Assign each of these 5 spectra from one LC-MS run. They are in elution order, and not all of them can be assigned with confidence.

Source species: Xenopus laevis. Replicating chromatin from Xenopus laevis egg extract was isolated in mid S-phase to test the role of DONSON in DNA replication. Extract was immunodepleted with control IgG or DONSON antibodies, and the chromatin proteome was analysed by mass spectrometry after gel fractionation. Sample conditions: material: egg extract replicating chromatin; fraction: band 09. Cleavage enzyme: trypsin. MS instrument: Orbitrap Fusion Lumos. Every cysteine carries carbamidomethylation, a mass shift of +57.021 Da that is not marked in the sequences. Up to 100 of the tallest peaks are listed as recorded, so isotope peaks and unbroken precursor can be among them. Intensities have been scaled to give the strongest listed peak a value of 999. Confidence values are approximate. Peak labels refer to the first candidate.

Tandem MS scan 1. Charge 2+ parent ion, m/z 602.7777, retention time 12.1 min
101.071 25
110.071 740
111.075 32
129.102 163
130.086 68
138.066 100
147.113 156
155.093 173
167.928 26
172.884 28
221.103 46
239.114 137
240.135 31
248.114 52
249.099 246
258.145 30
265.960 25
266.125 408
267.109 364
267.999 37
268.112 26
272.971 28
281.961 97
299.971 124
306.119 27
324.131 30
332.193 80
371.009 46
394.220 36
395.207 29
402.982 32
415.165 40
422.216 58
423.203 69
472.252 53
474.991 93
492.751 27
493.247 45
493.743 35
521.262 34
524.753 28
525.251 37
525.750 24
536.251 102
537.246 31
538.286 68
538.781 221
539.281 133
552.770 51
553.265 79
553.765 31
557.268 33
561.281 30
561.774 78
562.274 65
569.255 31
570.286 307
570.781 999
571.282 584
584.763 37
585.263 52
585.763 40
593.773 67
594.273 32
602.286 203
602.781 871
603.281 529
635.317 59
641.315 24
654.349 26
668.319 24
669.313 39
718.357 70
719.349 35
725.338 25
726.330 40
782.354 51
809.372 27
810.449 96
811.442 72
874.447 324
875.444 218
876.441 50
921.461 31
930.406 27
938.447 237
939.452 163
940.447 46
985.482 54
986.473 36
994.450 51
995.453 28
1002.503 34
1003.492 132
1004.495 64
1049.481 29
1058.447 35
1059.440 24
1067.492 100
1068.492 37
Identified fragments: no ion series assigned
Top candidate: not identified

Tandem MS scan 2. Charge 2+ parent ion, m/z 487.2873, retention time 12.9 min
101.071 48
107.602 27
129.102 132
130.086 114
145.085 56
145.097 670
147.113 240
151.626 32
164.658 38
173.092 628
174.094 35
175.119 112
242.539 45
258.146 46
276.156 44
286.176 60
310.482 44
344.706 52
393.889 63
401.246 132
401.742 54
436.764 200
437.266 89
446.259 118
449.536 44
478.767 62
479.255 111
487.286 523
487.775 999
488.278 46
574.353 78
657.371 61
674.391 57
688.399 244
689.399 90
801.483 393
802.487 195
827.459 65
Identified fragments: {"129.102": "y_1-H2O", "130.086": "y_1-NH3", "145.097": "a_2", "147.113": "y_1", "173.092": "b_2", "174.094": "b_2 13C", "258.146": "y_2-H2O", "276.156": "y_2", "286.176": "b_3", "344.706": "y_6++", "401.246": "y_7++", "436.764": "y_8++", "437.266": "y_8++ 13C", "446.259": "y_4", "478.767": "prec-NH3++", "487.286": "prec++", "574.353": "y_5", "688.399": "y_6", "689.399": "y_6 13C", "801.483": "y_7", "802.487": "y_7 13C", "827.459": "b_8"}
Top candidate: TALNKGLEK
Match confidence: 0.75
Alternative assignments: TALNKGIEK, probability 0.20
These differ only by I and L, which have the same mass.

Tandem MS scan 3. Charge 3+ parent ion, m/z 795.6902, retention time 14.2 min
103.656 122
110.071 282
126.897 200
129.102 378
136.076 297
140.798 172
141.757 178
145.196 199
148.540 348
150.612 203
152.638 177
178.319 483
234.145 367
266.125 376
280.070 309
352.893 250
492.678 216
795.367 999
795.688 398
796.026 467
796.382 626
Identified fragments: no ion series assigned
Top candidate: no confident match

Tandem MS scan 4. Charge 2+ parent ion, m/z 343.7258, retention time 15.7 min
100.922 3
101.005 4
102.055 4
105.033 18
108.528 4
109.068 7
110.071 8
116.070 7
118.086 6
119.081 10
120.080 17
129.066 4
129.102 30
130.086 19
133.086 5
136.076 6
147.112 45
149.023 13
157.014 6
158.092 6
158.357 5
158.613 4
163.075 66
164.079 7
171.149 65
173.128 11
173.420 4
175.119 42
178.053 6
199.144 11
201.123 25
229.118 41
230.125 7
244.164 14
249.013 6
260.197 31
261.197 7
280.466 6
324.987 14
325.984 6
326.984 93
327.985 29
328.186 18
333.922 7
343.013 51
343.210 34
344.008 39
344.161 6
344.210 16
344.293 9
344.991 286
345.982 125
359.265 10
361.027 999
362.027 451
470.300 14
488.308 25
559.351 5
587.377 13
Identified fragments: no ion series assigned
Top candidate: unassigned

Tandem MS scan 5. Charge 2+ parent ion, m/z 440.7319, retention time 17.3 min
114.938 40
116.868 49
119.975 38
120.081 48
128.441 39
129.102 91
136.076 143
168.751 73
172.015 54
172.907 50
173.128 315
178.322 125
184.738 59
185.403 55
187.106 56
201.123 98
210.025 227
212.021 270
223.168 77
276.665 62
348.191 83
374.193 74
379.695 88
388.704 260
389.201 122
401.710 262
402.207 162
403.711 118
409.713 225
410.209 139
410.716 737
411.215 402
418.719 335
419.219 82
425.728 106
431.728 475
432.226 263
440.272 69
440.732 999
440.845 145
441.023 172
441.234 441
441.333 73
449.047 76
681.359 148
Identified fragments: no ion series assigned
Top candidate: no reliable match